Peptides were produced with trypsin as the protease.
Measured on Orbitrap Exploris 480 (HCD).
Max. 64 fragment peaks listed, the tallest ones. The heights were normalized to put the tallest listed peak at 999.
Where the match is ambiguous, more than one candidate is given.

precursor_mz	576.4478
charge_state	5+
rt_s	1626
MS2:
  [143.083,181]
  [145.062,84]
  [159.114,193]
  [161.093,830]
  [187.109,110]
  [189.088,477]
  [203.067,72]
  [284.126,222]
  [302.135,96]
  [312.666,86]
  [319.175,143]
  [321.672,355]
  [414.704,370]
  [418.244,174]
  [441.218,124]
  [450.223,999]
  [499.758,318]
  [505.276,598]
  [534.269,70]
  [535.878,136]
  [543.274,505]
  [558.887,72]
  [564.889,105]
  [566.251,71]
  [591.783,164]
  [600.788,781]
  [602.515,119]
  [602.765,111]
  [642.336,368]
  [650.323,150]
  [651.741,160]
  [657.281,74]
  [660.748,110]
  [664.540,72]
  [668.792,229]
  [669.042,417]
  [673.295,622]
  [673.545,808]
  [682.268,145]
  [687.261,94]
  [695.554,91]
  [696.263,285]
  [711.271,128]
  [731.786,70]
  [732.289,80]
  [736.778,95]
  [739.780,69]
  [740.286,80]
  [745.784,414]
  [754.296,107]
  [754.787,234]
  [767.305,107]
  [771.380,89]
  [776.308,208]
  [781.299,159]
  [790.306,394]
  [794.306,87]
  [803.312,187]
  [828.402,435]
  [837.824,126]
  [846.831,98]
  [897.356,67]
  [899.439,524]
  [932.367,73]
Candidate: not identified
Precursor neutral mass: 2877.203 Da